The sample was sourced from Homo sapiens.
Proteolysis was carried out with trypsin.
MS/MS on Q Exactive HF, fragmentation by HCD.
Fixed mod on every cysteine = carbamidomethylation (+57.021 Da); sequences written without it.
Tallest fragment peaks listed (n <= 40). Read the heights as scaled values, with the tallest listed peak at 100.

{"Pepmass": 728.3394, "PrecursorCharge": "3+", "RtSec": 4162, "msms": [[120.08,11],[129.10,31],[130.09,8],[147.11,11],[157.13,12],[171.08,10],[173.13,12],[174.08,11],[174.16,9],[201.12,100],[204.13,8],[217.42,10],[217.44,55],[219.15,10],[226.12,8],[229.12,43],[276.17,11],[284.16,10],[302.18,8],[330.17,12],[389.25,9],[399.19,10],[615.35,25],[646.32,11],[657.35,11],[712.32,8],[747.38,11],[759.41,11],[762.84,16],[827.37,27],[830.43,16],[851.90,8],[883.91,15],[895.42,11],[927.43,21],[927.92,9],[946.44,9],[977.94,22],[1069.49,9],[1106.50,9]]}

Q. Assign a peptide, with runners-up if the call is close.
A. DLTSLETTSEM[Oxidation]EAGSPENKK 99%

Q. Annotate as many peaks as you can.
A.
129.10	y1-18
130.09	y1-17
147.11	y1
201.12	a2
229.12	b2
302.18	a3
330.17	b3
389.25	y3
399.19	b4-18
615.35	y5
712.32	y13^2
759.41	y7
762.84	y14^2
827.37	y15^2
830.43	y8
883.91	y16^2
927.43	y17^2
977.94	y18^2
1106.50	y10

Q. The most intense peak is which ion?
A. m/z 201.12 = a2; the first 2 residues (DL), charge 1+, minus CO.

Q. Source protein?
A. Terminal uridylyltransferase 7 (TUT7, Q5VYS8), residues 158 to 177.